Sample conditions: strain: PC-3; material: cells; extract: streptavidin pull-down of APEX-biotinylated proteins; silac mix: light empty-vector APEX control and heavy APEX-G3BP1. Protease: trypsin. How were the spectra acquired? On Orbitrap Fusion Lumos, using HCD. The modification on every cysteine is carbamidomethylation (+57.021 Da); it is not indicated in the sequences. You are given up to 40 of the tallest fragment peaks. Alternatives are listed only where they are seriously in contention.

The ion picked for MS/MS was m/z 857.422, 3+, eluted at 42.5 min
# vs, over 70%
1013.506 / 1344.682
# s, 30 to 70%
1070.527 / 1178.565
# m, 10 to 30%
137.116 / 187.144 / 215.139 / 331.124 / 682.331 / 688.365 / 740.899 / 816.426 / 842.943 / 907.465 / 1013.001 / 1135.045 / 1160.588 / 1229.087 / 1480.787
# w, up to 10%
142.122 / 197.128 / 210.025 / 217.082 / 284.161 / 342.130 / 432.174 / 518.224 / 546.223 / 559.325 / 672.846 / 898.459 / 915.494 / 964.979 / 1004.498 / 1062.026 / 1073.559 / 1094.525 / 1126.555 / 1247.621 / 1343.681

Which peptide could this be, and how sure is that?
ITSENPDEGFK[+8.0142]PSSGTVQELNFR[+10.0083], probability 0.99

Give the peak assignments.
a2 at 187.144 | b2-H2O at 197.128 | b2 at 215.139 | internal-SE at 217.082 | b3-H2O at 284.161 | internal-SEN at 331.124 | internal-PDE at 342.130 | internal-TSEN at 432.174 | internal-PDEGF at 546.223 | y4 at 559.325 | y12 2+ at 672.846 | internal-PDEGFK[+8.0142] at 682.331 | y5 at 688.365 | y13 2+ at 740.899 | y6 at 816.426 | y15 2+ at 842.943 | y7-NH3 at 898.459 | y16 2+ at 907.465 | y7 at 915.494 | y17 2+ at 964.979 | y18-H2O 2+ at 1004.498 | y18 2+ at 1013.506 | y19 2+ at 1070.527 | y9 at 1073.559 | y20 2+ at 1135.045 | y10 at 1160.588 | y21 2+ at 1178.565 | y22 2+ at 1229.087 | y11 at 1247.621 | y12 at 1344.682 | y13 at 1480.787